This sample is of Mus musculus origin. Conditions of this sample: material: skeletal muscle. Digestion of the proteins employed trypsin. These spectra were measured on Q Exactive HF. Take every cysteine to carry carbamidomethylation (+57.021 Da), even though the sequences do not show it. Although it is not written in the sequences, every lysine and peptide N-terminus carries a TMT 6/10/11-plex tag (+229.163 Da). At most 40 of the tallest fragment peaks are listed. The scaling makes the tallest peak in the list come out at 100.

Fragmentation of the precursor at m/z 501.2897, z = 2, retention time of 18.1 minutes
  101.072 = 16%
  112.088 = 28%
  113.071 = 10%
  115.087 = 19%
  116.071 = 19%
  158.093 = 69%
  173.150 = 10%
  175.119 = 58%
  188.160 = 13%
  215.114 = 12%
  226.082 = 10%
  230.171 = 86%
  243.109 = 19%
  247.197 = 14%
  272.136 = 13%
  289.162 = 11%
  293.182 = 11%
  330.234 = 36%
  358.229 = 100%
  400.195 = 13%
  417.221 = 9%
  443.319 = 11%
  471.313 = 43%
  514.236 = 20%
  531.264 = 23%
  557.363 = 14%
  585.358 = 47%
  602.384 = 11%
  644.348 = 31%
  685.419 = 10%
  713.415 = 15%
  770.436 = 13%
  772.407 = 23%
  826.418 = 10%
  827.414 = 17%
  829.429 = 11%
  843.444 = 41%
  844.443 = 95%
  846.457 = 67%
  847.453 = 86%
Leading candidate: QLNQGGR [almost certain, 99%]
Modifications: only the fixed ones
Formula: C38[13C]4H73N14[15N]O13
Monoisotopic mass: 1000.5617 Da
Matched intensity: 60%
Bond coverage: 6 of 6
From protein: Titin (Ttn, A2ASS6)
Residues: 9382-9388
Measured neutral mass: 1000.565 Da
Identified fragments:
mz,ion
175.119,y1+
289.162,y3+
417.221,y4+
531.264,y5+
644.348,y6+
358.229,b1+
471.313,b2+
585.358,b3+
713.415,b4+
770.436,b5+
158.093,y1-NH3+
215.114,y2-NH3+
272.136,y3-NH3+
400.195,y4-NH3+
514.236,y5-NH3+
330.234,a1+
443.319,a2+
557.363,a3+
685.419,a4+
243.109,int NQ
101.072,imm Q
112.088,imm R-NH3
230.171,whole tag